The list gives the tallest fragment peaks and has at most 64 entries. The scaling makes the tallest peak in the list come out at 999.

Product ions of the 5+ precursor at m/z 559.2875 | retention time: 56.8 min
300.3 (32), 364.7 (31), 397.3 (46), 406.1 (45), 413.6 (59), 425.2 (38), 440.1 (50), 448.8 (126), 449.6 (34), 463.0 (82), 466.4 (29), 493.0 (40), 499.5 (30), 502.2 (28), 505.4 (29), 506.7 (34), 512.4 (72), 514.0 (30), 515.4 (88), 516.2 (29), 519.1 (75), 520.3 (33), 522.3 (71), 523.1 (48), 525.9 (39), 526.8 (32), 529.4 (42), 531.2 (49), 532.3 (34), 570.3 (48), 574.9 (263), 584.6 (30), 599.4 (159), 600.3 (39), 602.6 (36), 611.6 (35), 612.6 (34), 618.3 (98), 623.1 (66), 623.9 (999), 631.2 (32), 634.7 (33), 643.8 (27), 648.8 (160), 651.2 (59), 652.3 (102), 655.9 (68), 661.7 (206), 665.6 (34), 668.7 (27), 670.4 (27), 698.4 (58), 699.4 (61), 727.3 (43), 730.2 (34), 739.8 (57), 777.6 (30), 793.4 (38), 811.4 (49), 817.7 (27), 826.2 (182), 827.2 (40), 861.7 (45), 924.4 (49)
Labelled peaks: y3 +LHR = 425.2; y4 +S = 512.4; y5 +S = 599.4; y13^2 = 826.2; y15^3 +FA = 623.9; y16^3 +I = 661.7; b5 = 570.3; b6 +K = 698.4; b7 +L = 811.4; b8 +I = 924.4; b8^2 = 463.0; b7-H2O = 793.4; y5 M+1 = 600.3
Sequence: DSTHEKLIFAPSRYQYEKSSLHR (99%)
Monoisotopic mass: 2791.4042 Da
Error: -1.1 ppm
Bonds covered: 8 of 22
Protein match: Probable pyridoxamine 5'-phosphate oxidase (SPAC1093.02, Q9UTQ1)
Residues: 6-28
Organism: Schizosaccharomyces pombe
Neutral mass: 2791.401 Da

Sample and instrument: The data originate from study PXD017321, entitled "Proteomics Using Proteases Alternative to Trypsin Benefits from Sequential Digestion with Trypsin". Sampled organism(s): Schizosaccharomyces pombe OY26. Sample details: strain: oy26; material: whole cell lysate; extract: in-gel digest with AspN. Enzyme used for proteolysis: Asp-N. Data were collected with CID fragmentation on LTQ Orbitrap Elite. Low-resolution MS/MS; allow 0.5 m/z on fragment masses.